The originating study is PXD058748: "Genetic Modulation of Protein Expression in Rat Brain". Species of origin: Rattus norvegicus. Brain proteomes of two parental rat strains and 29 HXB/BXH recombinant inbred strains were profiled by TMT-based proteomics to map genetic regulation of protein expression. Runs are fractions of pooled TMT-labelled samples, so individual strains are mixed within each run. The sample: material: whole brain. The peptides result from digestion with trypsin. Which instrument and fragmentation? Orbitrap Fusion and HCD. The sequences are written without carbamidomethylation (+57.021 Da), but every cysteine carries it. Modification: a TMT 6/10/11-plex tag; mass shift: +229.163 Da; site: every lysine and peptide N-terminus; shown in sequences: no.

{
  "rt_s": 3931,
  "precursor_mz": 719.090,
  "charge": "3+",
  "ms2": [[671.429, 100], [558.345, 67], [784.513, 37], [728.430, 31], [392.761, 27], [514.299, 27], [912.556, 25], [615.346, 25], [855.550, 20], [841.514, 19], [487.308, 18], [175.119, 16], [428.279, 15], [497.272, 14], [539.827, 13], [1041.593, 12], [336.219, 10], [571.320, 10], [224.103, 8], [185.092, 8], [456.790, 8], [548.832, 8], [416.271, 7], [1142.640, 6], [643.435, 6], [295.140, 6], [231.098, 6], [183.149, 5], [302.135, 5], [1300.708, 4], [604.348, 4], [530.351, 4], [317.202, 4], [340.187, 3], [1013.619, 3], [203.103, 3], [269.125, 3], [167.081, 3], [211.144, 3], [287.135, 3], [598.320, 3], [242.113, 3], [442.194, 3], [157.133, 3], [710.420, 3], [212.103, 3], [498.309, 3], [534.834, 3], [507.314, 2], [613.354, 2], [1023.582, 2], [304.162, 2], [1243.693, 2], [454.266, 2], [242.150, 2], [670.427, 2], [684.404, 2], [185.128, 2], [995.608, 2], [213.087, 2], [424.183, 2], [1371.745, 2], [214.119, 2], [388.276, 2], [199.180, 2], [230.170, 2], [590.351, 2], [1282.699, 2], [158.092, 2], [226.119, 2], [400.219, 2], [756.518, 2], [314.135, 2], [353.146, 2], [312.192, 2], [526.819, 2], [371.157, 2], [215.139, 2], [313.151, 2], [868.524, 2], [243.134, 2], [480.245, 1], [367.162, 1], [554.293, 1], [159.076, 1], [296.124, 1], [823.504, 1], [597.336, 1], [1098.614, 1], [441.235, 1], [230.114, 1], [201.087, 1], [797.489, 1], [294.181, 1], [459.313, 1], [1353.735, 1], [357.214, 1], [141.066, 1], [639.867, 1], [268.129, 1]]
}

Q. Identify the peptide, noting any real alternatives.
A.
* SVAALLAGTTEAILTPLER (prob. 99%)

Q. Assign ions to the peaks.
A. 175.119 y1 +R, 304.162 y2 +E, 514.299 y4 +PL, 615.346 y5 +T, 728.430 y6 +L, 841.514 y7 +I, 1041.593 y9 +EA, 1142.640 y10 +T, 1300.708 y12 +GT, 1371.745 y13 +A, 317.202 b1 +S, 416.271 b2 +V, 487.308 b3 +A, 558.345 b4 +A, 671.429 b5 +L, 784.513 b6 +L, 855.550 b7 +A, 1013.619 b9 +GT, 158.092 y1-NH3, 287.135 y2-NH3, 400.219 y3-NH3, 497.272 y4-NH3, 597.336 y5-H2O, 598.320 y5-NH3, 710.420 y6-H2O, 823.504 y7-H2O, 1023.582 y9-H2O, 1282.699 y12-H2O, 1353.735 y13-H2O, 995.608 b9-H2O, 388.276 a2, 459.313 a3, 530.351 a4, 643.435 a5, 756.518 a6, 141.066 internal-GT-H2O, 157.133 internal-AL-CO, 159.076 internal-GT, 183.149 internal-PL-CO, 185.092 internal-TT-H2O, 185.128 internal-AL, 201.087 internal-EA, 203.103 internal-TT, 211.144 internal-PL, 212.103 internal-AGT-H2O, 213.087 internal-TE-H2O, 215.139 internal-LT, 230.114 internal-AGT, 231.098 internal-TE, 242.150 internal-VAA, 243.134 internal-LE, 294.181 internal-LTP-H2O, 302.135 internal-TEA, 312.192 internal-LTP, 340.187 internal-PLE, 441.235 internal-TPLE, 230.170 intact tag

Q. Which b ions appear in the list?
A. b1, b2, b3, b4, b5, b6, b7 and b9.

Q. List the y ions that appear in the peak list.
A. y1, y2, y4, y5, y6, y7, y9, y10, y12 and y13.